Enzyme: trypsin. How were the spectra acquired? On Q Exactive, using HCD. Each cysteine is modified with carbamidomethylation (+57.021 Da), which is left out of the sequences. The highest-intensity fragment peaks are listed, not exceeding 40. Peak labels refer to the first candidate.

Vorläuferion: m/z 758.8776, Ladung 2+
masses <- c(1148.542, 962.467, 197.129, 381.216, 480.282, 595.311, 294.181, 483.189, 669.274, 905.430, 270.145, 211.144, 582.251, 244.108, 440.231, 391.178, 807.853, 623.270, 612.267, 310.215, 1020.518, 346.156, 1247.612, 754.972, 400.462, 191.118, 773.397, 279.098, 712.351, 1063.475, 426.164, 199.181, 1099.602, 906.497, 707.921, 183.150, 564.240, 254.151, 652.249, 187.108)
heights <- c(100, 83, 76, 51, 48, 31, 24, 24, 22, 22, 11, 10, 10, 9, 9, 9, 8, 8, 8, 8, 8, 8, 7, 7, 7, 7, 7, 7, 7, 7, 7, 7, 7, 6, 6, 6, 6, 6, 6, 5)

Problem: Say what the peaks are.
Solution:
187.11 → int. VS
197.13 → int. PV
244.11 → int. WG
270.15 → b3
279.10 → int. YD
294.18 → y2
381.22 → y3
391.18 → int. WGF
426.16 → int. FYD
440.23 → int. PVWG
480.28 → y4
483.19 → int. GFYD
595.31 → y5
905.43 → y7
962.47 → y8
1148.54 → y9
1247.61 → y10

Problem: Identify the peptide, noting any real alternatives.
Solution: {"TAPVWGFYDVSFK": "99%"}

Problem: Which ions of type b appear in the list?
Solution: b3.

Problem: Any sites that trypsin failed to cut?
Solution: Missed sites: 0.

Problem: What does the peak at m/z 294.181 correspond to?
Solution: Ion y2 is the peak at m/z 294.181: the last 2 residues (FK), charge 1+.